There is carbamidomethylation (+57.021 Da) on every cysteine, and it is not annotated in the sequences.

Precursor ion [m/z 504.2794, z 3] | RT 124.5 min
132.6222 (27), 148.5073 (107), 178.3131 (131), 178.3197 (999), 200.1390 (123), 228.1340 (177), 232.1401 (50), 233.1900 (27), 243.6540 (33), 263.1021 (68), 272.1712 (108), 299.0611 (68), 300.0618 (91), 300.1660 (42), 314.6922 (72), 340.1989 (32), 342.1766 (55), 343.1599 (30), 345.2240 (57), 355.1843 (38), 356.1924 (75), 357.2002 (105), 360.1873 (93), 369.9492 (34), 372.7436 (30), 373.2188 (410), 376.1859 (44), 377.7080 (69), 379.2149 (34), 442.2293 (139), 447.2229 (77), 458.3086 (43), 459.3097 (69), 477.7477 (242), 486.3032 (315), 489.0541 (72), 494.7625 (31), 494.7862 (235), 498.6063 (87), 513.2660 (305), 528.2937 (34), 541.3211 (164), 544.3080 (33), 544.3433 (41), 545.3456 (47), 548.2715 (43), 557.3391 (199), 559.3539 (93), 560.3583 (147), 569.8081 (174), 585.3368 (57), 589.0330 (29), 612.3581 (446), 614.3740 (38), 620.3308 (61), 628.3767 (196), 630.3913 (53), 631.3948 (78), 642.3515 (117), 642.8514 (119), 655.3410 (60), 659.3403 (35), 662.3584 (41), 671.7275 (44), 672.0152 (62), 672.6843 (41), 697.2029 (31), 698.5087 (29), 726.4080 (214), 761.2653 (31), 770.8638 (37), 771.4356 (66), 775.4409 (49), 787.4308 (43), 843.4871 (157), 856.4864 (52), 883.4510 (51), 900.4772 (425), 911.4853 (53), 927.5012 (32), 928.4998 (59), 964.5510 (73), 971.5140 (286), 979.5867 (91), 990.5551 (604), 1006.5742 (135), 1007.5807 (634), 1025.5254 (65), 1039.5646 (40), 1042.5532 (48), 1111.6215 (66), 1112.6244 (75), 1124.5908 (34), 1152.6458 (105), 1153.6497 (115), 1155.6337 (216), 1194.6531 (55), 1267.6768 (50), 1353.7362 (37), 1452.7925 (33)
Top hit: NIDLAQVEAAITPR [99%]
Monoisotopic mass: 1509.8151 Da
Precursor error: +0.8 ppm
Matched intensity: 40%
Backbone bonds with an ion: 12 of 13
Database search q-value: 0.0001
Precursor neutral mass: 1509.816 Da
Fragment matches:
a2: 200.1390
b2: 228.1340
y4²⁺: 243.6540
y2: 272.1712
y6²⁺: 314.6922
b3: 343.1599
y3-NH3: 356.1924
z3: 357.2002
c3: 360.1873
y3: 373.2188
y7²⁺: 379.2149
y4: 486.3032
precursor-NH3³⁺: 498.6063
y10²⁺: 528.2937
z5: 541.3211
c5: 544.3080
y5: 557.3391
z6: 612.3581
y6: 628.3767
y12²⁺: 642.3515
y12²⁺ isotope: 642.8514
b6: 655.3410
c7: 771.4356
y8: 856.4864
b8: 883.4510
c8: 900.4772
c9: 971.5140
b10: 1025.5254
z10: 1039.5646
c10: 1042.5532
z11: 1152.6458
z11+H: 1153.6497
c11: 1155.6337
z12: 1267.6768
c13: 1353.7362
Probable second peptide in the scan: FDLATILGR (2+), giving y2 232.1401, b2 263.1021, y3 345.2240, b3 376.1859, b4 447.2229, y4 458.3086, b5 548.2715, y5 559.3539, y6 630.3913

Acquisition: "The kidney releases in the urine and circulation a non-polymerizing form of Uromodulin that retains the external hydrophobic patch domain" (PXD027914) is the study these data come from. Protein cleavage by trypsin. Fragmentation = EThcD.